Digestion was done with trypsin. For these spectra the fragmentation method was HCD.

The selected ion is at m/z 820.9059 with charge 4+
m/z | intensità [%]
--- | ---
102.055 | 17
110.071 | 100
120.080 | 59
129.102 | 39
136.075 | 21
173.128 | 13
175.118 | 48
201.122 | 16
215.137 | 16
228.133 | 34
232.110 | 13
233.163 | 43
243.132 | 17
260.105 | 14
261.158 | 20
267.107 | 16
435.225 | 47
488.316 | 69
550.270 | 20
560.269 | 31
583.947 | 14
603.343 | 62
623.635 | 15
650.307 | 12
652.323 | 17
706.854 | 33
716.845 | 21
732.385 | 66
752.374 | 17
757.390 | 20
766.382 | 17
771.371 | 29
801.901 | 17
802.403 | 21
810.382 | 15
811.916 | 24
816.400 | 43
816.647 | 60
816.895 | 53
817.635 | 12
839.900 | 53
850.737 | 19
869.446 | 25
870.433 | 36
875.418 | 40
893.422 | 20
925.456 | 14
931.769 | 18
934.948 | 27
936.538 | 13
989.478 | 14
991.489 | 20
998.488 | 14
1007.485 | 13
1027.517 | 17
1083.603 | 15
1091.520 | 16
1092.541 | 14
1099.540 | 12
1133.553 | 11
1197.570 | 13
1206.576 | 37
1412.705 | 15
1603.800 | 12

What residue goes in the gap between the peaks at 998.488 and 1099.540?
Observed difference: 101.052. Matching residue: threonine (T). Residue mass: 101.048.

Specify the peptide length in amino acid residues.
Its length is 27 residues.

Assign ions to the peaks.
102.055 imm(E), 110.071 imm(H), 120.080 imm(F), 173.128 internal TV-CO, 175.118 y1, 201.122 internal TV, 215.137 internal LE-CO, 233.163 a2, 243.132 internal LE, 261.158 b2, 267.107 internal HE, 435.225 y7^2, 488.316 y4, 550.270 y9^2, 560.269 y14^3, 583.947 y15^3, 603.343 y5, 623.635 b15^3, 650.307 y11^2, 652.323 b10^2, 706.854 y12^2, 716.845 b11^2, 732.385 y6, 766.382 b12^2, 771.371 y13^2, 801.901 b13^2, 802.403 b13^2 isotope, 816.400 prec-H2O^4, 816.647 prec-NH3^4, 816.895 prec-NH3^4 isotope, 839.900 y14^2, 869.446 y7, 870.433 b14^2, 875.418 y15^2, 893.422 b22^3, 931.769 b23^3, 934.948 b15^2, 989.478 y17^2, 991.489 b16^2, 998.488 y8, 1007.485 y25^3, 1091.520 b18^2, 1099.540 y9, 1133.553 b19-NH3^2, 1197.570 b20-H2O^2, 1206.576 b20^2, 1412.705 y12

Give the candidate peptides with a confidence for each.
FLEERKEELEEVAHELAETEHEN(deam)TVLR
Certainty: 0.99